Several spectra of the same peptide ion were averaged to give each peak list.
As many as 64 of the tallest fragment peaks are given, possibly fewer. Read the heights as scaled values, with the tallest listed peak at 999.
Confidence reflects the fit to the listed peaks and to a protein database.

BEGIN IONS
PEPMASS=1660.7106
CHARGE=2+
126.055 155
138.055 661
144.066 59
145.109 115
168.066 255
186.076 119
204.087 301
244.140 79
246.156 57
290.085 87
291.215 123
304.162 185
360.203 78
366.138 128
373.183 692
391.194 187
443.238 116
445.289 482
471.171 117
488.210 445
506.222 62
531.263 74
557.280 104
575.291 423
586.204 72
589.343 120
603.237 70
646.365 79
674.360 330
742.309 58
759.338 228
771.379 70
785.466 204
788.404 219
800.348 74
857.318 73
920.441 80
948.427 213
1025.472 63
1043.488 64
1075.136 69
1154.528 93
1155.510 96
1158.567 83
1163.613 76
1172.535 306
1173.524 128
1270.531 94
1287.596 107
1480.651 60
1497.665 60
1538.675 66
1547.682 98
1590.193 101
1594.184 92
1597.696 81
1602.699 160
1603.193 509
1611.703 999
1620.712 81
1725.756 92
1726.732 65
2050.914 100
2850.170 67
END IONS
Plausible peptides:
  [iTRAQ4plex]-TNTNVNC[Carbamidomethyl]PIEC[Carbamidomethyl]FMPLDVQADRDDS[Phospho]RE 0.99
Mods: an iTRAQ 4-plex tag on the N-terminus, carbamidomethylation on C7, carbamidomethylation on C11 and phosphorylation on S24; Chemical formula: C129[13C]3H211N39[15N]O52PS3; Intensity explained: 54%; Source protein: Fibronectin (Fn1, P11276); Residues: 2452-2477; Residues the ladder does not order: T3-N4, P8-I9, C11-F12, P14-D16, V17-D20, R21-D23, R25-E26
Annotation:
  304.162 y2 +RE
  471.171 y3 +S[Phospho]
  857.318 y6 +RDD
  1270.531 y10
  1726.732 y14
  246.156 b1 +[iTRAQ4plex]-T
  360.203 b2 +N
  575.291 b4 +TN
  674.360 b5 +V
  788.404 b6 +N
  948.427 b7 +C[Carbamidomethyl]
  1158.567 b9 +PI
  1287.596 b10 +E
  1725.756 b13 +C[Carbamidomethyl]FM
  2050.914 b16 +PLD
  373.183 y3-H3PO4
  488.210 y4-H3PO4
  603.237 y5-H3PO4
  759.338 y6-H3PO4
  1172.535 y10-H3PO4
  1497.665 y13-H3PO4
  443.238 b3-H2O
  557.280 b4-H2O
  771.379 b6-NH3
  646.365 a5
  920.441 a7
  1611.703 prec-H3PO4++
  290.085 EC[Carbamidomethyl] internal
  145.109 whole tag
  1173.524 y10-H3PO4 M+1

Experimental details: Taxon: Mus musculus. The fragments were produced by HCD.